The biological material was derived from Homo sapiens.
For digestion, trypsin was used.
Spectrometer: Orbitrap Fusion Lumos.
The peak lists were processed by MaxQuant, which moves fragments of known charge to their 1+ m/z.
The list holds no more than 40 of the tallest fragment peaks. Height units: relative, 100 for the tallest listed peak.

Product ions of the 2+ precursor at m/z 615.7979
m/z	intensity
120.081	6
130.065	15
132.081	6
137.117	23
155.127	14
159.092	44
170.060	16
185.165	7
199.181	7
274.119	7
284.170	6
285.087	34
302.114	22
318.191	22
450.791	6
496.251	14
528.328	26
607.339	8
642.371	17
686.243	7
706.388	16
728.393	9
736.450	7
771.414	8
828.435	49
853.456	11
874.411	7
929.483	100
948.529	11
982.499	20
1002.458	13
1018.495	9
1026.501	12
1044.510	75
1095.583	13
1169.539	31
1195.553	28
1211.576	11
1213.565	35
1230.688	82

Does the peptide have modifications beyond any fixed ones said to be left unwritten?
Yes, it is modified: a heavy SILAC label on K10.

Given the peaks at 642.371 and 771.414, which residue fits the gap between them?
Gap 129.043: glutamate (E), residue mass 129.043.

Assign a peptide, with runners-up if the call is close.
WDTGENPIYK(+8.01)
ID confidence: 99%

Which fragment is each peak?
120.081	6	?
130.065	15	?
132.081	6	?
137.117	23	y1-H2O
155.127	14	y1
159.092	44	W immonium
170.060	16	?
185.165	7	?
199.181	7	?
274.119	7	a2
284.170	6	?
285.087	34	?
302.114	22	b2
318.191	22	y2
450.791	6	?
496.251	14	?
528.328	26	y4
607.339	8	?
642.371	17	y5
686.243	7	b6-NH3
706.388	16	?
728.393	9	?
736.450	7	?
771.414	8	y6
828.435	49	y7
853.456	11	?
874.411	7	?
929.483	100	y8
948.529	11	?
982.499	20	?
1002.458	13	?
1018.495	9	?
1026.501	12	y9-H2O
1044.510	75	y9
1095.583	13	?
1169.539	31	?
1195.553	28	?
1211.576	11	?
1213.565	35	?
1230.688	82	?